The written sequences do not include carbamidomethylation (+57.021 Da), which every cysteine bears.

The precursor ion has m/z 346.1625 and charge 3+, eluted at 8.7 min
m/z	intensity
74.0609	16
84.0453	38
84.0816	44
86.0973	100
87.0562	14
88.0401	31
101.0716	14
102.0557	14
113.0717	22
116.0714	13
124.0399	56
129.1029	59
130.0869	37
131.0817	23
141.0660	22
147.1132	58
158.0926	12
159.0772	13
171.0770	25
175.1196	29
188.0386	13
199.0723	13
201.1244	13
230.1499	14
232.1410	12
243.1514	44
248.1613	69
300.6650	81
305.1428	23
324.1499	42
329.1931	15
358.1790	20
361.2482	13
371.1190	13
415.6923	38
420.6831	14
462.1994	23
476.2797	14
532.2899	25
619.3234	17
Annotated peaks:
- 147.1132: y1 +K
- 74.0609: y1^2+
- 131.0817: y3^2+ +GG
- 129.1029: y1-18
- 130.0869: y1-17
- 358.1790: y4-17
- 84.0816: K-17 immonium
- 87.0562: N immonium
Top hit: SSGTPTMNGGK, probability 0.40

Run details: The sample under study is from Homo sapiens. Conditions of this sample: time: 1 h; method: label-free. The protein sample was treated with trypsin for digestion. Fragmentation by HCD.